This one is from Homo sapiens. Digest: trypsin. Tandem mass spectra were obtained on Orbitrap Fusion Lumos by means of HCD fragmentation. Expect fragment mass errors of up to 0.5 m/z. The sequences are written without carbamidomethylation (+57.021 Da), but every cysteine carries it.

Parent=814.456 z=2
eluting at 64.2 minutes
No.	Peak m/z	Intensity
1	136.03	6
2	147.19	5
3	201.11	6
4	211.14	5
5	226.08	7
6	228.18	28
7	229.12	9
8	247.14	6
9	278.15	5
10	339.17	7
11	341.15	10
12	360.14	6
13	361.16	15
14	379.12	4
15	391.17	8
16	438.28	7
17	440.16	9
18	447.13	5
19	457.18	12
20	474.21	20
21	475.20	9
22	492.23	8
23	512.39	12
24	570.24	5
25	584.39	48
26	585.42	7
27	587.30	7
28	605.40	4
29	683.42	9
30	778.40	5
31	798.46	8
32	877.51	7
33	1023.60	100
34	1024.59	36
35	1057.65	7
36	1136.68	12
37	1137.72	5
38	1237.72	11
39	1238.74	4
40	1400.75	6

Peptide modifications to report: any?
Negative.

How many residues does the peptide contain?
Number of residues: 14.

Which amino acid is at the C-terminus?
It is lysine (K).

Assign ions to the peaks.
y1 +K: 147.19
y5: 584.39
y6 +V: 683.42
y7 +D: 798.46
y9 +PQ: 1023.60
y9++: 512.39
y10 +L: 1136.68
y11 +T: 1237.72
y12 +Y: 1400.75
b2 +LN: 228.18
b3 +Y: 391.17
b4 +T: 492.23
b5 +L: 605.40
y3-H2O: 341.15
b2-NH3: 211.14
b4-H2O: 474.21
b5-H2O: 587.30
imm Y: 136.03
y5 isotope: 585.42
y9 isotope: 1024.59
y10 isotope: 1137.72
y11 isotope: 1238.74

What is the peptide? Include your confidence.
LNYTLPQDVPQLVK
Confidence: almost certain

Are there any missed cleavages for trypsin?
No missed sites.

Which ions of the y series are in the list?
y1, y5, y6, y7, y9, y10, y11 and y12.